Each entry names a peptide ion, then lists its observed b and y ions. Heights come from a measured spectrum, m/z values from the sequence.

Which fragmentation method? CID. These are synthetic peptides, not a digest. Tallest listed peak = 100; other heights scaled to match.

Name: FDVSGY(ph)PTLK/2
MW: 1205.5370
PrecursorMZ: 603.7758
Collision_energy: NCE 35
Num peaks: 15
263.103 24 b2
362.171 19 b3
449.203 13 b4
458.297 16 y4
472.728 52 y8^2+
506.225 2 b5
530.242 2 y9^2+
701.327 7 y5
749.254 9 b6
758.348 56 y6
845.380 100 y7
846.307 25 b7
944.449 30 y8
1059.476 4 y9
1060.439 4 b9

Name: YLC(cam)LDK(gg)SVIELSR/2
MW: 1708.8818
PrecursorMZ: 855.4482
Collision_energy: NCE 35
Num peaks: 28
262.151 12 y2
277.155 4 b2
375.235 27 y3
437.185 32 b3
504.278 76 y4
523.304 4 y8^2+
550.269 5 b4
580.817 5 y9^2+
617.362 61 y5
637.359 5 y10^2+
665.296 17 b5
716.430 27 y6
717.375 100 y11^2+
724.876 2 b11^2+
768.392 1 b12^2+
773.917 15 y12^2+
803.462 79 y7
907.434 26 b6
994.466 10 b7
1045.600 48 y8
1093.535 20 b8
1160.627 56 y9
1206.619 32 b9
1273.711 34 y10
1335.661 13 b10
1433.742 14 y11
1448.745 15 b11
1535.777 6 b12

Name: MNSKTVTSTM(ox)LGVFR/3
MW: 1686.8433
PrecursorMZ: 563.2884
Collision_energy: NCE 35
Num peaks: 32
175.119 2 y1
246.091 6 b2
322.187 20 y2
333.123 4 b3
369.702 16 y6^2+
381.694 6 b7^2+
420.226 18 y7^2+
421.256 22 y3
425.210 4 b8^2+
461.218 8 b4
463.742 16 y8^2+
475.734 8 b9^2+
478.277 100 y4
514.266 16 y9^2+
549.252 24 b10^2+
591.361 58 y5
605.794 36 b11^2+
614.324 4 y11^2+
634.305 10 b12^2+
661.334 12 b6
678.371 10 y12^2+
683.839 14 b13^2+
721.887 42 y13^2+
738.397 28 y6
757.373 6 b14^2+
762.381 16 b7
778.909 32 y14^2+
839.444 4 y7
849.413 8 b8
926.476 6 y8
950.461 6 b9
1097.497 4 b10

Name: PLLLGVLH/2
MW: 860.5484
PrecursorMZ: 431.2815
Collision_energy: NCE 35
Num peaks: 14
156.077 16 y1
211.144 47 b2
269.161 11 y2
269.671 2 y5^2+
324.228 40 b3
368.229 3 y3
425.251 31 y4
437.312 4 b4
494.334 2 b5
538.335 47 y5
593.402 10 b6
651.419 100 y6
706.486 10 b7
764.503 12 y7

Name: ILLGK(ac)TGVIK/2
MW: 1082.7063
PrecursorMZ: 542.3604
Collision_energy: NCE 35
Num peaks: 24
227.175 38 b2
260.197 4 y2
284.197 3 b5^2+
334.721 5 b6^2+
340.259 8 b3
344.224 2 y6^2+
359.265 4 y3
372.734 1 y7^2+
397.281 2 b4
412.766 1 b8^2+
416.287 7 y4
429.276 62 y8^2+
469.308 3 b9^2+
485.818 15 y9^2+
517.334 11 y5
567.386 7 b5
668.434 3 b6
687.440 11 y6
725.456 1 b7
744.461 54 y7
824.524 9 b8
857.545 100 y8
937.608 12 b9
970.630 3 y9

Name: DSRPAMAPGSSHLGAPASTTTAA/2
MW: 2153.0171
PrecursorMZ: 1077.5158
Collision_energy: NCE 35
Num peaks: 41
359.167 3 b3
527.257 2 b5
551.267 1 y6
597.770 1 b12^2+
654.312 2 b13^2+
658.298 9 b6
682.822 9 b14^2+
713.352 1 y16^2+
718.341 13 b15^2+
719.357 42 y8
729.335 31 b7
766.867 4 b16^2+
790.394 5 y9
802.386 14 b17^2+
826.388 2 b8
845.902 9 b18^2+
847.416 6 y10
883.409 6 b9
896.426 8 b19^2+
898.436 2 y20^2+
946.950 7 b20^2+
960.500 8 y11
970.441 17 b10
976.486 5 y21^2+
997.473 15 b21^2+
1020.002 74 y22^2+
1032.992 62 b22^2+
1057.473 8 b11
1097.559 5 y12
1184.591 6 y13
1194.532 18 b12
1271.623 2 y14
1307.616 40 b13
1328.644 1 y15
1364.638 11 b14
1425.697 32 y16
1435.675 100 b15
1496.734 8 y17
1603.765 5 b17
1627.774 2 y18
1795.864 6 y20

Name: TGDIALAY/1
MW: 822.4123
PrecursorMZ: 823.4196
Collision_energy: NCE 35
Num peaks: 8
253.118 1 y2
274.103 2 b3
387.187 4 b4
437.239 3 y4
458.225 18 b5
550.324 1 y5
571.309 42 b6
642.346 100 b7